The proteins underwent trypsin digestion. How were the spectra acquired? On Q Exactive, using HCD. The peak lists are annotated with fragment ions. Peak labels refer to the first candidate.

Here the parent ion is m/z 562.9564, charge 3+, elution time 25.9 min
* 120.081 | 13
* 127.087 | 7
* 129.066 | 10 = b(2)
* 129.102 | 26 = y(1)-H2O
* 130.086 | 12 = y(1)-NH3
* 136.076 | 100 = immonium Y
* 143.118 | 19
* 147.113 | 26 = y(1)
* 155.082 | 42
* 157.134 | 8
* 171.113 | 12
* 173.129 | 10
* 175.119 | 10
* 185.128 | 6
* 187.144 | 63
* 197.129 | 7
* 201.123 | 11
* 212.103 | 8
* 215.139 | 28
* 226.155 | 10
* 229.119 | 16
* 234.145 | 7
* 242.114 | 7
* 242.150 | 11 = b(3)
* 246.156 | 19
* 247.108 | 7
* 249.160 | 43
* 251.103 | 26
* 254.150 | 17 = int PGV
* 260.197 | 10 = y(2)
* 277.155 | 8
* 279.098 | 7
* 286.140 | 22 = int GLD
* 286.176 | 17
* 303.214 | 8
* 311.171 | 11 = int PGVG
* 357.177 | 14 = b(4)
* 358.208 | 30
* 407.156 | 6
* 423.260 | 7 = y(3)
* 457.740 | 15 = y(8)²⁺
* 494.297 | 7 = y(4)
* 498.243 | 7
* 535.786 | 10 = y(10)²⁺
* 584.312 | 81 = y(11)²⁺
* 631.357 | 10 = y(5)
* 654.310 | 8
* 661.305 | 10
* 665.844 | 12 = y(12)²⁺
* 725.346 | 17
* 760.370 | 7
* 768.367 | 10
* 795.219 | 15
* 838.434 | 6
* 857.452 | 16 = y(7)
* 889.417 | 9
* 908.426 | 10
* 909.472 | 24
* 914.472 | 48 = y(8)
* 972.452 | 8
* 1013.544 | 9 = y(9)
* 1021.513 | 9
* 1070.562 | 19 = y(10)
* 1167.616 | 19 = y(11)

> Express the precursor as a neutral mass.
Applying (m/z − 1.00728) × 3 yields 1685.847 Da.

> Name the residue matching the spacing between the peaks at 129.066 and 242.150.
Subtraction gives 113.084, which matches the residue mass of leucine or isoleucine (L/I) (113.084).

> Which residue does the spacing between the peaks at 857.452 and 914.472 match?
Peak-to-peak difference 57.020; matches glycine (G), residue mass 57.021.

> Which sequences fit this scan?
AGLDYPGVGPEHAYLK
Confidence in the match: very strong

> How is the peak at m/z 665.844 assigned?
Ion y(12)²⁺ is the peak at m/z 665.844: the last 12 residues (YPGVGPEHAYLK), charge 2+.

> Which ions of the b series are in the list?
b2, b3 and b4.

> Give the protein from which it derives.
Tryptophan synthase beta chain (trpB, A3DFB4, Acetivibrio thermocellus), residues 300 to 315.